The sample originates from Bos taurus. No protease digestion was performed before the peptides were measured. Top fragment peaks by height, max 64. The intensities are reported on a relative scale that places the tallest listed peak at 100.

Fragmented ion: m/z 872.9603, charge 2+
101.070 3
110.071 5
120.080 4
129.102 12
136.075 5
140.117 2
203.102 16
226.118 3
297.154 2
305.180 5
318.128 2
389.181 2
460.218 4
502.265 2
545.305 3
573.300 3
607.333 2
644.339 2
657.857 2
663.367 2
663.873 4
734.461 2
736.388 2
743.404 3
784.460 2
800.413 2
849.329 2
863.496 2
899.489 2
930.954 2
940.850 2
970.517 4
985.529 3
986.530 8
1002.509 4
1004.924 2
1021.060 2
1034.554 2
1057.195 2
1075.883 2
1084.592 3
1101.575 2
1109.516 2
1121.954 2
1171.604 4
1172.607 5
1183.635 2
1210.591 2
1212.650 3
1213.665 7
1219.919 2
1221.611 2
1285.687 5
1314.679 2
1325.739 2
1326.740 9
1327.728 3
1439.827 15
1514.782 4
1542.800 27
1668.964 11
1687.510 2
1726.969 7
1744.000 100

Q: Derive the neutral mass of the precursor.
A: Applying (m/z − 1.00728) × 2 yields 1743.906 Da.

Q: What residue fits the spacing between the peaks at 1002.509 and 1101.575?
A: The gap equals 99.066 and corresponds to valine (V), which has a residue mass of 99.068.

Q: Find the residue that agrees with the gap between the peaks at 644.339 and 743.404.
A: Gap: 99.065 | Match: valine (V) | Residue mass: 99.068

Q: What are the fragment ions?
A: 101.070 = immonium Q | 136.075 = immonium Y | 203.102 = y_2 | 297.154 = b_3 | 318.128 = y_3 | 389.181 = PQY internal | 460.218 = b_4 | 502.265 = PQYL internal | 545.305 = a_5 | 573.300 = b_5 | 644.339 = b_6 | 657.857 = b_12++ | 743.404 = b_7 | 1002.509 = y_9 | 1101.575 = y_10 | 1172.607 = y_11 | 1183.635 = b_11-NH3 | 1285.687 = y_12 | 1542.800 = b_14

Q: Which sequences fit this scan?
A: APQYLAVEKSLNLDPS
Confidence: high
Lower-ranked matches: n/a
Likely interfering peptide: RGTIEILSDVQLIKTG [z=2] - 305.180 = y_3 | 985.529 = b_9 | 1084.592 = b_10 | 1212.650 = b_11 | 1325.739 = b_12